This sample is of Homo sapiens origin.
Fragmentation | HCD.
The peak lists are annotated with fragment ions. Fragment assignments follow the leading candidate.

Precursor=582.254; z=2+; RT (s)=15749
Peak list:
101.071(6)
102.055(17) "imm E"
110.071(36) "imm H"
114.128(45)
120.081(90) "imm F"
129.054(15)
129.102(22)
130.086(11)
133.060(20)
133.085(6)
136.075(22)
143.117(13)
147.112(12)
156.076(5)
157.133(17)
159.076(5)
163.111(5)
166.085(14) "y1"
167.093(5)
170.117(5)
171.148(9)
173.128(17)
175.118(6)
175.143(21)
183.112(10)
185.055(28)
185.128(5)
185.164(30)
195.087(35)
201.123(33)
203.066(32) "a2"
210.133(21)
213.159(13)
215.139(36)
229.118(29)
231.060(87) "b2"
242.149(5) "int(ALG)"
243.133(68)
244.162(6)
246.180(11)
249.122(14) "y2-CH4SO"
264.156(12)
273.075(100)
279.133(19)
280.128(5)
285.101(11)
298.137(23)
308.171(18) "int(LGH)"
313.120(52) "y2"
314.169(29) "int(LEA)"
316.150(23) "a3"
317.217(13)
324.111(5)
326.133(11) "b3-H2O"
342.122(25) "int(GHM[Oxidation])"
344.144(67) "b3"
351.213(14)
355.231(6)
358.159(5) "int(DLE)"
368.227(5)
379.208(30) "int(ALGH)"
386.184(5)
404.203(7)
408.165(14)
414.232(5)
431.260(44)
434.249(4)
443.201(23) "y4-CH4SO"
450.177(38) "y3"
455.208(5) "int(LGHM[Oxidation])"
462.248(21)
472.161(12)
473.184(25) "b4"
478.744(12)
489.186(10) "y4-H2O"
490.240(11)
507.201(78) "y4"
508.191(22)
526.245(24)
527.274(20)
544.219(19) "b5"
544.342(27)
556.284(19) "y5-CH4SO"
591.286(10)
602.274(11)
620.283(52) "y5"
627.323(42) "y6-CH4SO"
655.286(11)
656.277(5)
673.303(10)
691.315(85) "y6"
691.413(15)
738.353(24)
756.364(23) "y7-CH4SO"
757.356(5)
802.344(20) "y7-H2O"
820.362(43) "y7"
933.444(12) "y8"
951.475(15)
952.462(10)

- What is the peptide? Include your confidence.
  1. DDLEALGHM[Oxidation]F, 99%

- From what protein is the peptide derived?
  Casein kinase I isoform gamma-1 (CSNK1G1, Q9HCP0), residues 232 to 241; it is shared, with other genes numbering 2.

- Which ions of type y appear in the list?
  y1, y2, y3, y4, y5, y6, y7 and y8.

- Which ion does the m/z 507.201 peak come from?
  The ion observed at m/z 507.201 is y4. It represents the last 4 residues (GHMF), charge 1+.

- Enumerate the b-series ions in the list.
  b2, b3, b4 and b5.